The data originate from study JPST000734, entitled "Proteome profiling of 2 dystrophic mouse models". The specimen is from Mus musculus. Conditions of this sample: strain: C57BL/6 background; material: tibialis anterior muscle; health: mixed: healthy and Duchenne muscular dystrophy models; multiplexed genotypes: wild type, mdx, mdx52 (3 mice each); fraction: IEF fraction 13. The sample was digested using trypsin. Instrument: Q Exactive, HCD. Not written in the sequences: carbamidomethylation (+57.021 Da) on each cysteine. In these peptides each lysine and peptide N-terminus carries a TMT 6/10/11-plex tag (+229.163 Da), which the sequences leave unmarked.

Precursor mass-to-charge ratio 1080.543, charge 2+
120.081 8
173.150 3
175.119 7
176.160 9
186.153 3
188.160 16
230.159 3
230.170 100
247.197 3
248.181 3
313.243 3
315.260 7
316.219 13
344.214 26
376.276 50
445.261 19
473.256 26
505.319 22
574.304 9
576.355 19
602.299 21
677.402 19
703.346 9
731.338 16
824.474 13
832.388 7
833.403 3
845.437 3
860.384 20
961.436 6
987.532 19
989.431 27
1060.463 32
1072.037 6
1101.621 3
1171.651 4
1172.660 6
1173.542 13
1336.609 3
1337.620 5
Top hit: NEEEEEAIYFTAEK, probability 99%
Modified residues: only the fixed ones
Formula: C90[13C]8H148N18[15N]2O34
Cleavages seen: 13 of 13
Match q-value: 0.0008
Measured neutral mass: 2159.071 Da
Residues whose order the peaks leave open: none
Ion assignments: 376.276 -> y(1); 505.319 -> y(2); 576.355 -> y(3); 677.402 -> y(4); 824.474 -> y(5); 987.532 -> y(6); 1171.651 -> y(8); 344.214 -> b(1); 473.256 -> b(2); 602.299 -> b(3); 731.338 -> b(4); 860.384 -> b(5); 989.431 -> b(6); 1060.463 -> b(7); 1173.542 -> b(8); 1336.609 -> b(9); 316.219 -> a(1); 445.261 -> a(2); 574.304 -> a(3); 703.346 -> a(4); 832.388 -> a(5); 961.436 -> a(6); 1072.037 -> precursor-NH3(2+); 120.081 -> imm(F); 230.170 -> tag ion